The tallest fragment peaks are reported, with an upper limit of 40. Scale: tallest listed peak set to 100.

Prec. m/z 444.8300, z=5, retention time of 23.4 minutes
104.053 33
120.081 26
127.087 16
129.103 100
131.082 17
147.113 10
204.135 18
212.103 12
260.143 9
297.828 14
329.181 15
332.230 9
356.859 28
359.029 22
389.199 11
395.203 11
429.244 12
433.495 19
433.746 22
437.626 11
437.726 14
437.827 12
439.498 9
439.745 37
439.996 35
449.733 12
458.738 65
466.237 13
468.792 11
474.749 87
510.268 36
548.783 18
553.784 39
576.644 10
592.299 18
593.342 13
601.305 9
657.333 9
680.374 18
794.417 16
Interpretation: MKNIGRDTPTSAGPNSFNKGK (0.99)
Modifications: none | Theoretical neutral mass: 2219.1117 Da | Matched intensity: 66% | Backbone bonds with an ion: 12 of 20 | Organism: Homo sapiens | Observed mass: 2219.114 Da | Residues whose order the peaks leave open: M1-K2, N3-T8, P9-T10, F17-N18
Peaks accounted for:
147.113	y_1 +K
204.135	y_2 +G
332.230	y_3 +K
593.342	y_5 +FN
680.374	y_6 +S
794.417	y_7 +N
297.828	y_8^3 +P
474.749	y_9^2 +G
510.268	y_10^2 +A
553.784	y_11^2 +S
260.143	b_2 +MK
458.738	b_8^2
601.305	b_11^2 +PTS
129.103	y_1-18
429.244	y_4-17
389.199	y_7-17^2
437.726	y_8-17^2
466.237	y_9-17^2
449.733	b_8-18^2
548.783	b_10-18^2
212.103	PN internal
104.053	imm(M)
120.081	imm(F)

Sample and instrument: In terms of species, the sample is from Homo sapiens. Recorded for this sample: strain: K562; material: cytoplasmic fraction; extract: total protein; method: nanoLC-MS/MS Q Exactive Plus, data-dependent; fraction: unfractionated. The digestion used trypsin. The data were collected using HCD fragmentation.